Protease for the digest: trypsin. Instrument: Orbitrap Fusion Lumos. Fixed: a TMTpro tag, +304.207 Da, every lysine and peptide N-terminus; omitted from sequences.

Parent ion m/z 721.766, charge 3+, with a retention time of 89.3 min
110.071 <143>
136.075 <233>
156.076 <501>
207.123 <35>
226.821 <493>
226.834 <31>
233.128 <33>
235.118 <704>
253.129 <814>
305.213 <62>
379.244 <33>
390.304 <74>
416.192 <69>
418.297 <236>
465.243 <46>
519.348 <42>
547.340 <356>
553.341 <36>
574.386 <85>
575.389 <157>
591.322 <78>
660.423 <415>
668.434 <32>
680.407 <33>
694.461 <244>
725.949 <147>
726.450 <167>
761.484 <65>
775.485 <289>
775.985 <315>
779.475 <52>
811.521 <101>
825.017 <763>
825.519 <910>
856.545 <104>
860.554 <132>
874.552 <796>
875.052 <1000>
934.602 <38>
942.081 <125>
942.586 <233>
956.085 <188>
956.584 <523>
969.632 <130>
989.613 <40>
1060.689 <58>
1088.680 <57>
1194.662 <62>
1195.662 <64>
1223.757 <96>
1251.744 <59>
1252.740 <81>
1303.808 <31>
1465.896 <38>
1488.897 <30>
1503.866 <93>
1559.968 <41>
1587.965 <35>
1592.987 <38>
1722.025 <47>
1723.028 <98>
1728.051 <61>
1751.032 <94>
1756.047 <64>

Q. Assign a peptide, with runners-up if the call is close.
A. IEIPVLPLRDVVVYPH, very strong

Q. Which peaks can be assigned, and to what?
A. 875.052 b13^2+ 13C; 825.519 b12^2+ 13C; 253.129 y2; 874.552 b13^2+; 825.017 b12^2+; 235.118 y2-H2O; 156.076 y1; 660.423 b3; 547.340 b2; 775.985 b11^2+ 13C; 775.485 b11^2+; 418.297 b1; 136.075 imm Y; 956.085 b14^2+; 726.450 b10^2+ 13C; 725.949 b10^2+; 110.071 imm H; 969.632 b6; 856.545 b5; 1503.866 y13; 390.304 a1; 416.192 y3; 1195.662 y10 13C; 305.213 tag ion; 1194.662 y10; 519.348 a2; 680.407 int. PLRDVV; 668.434 b9^2+

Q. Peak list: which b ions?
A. b1, b2, b3, b5, b6, b9, b10, b11, b12, b13 and b14.

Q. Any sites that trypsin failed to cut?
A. Number missed: 1, directly after R9.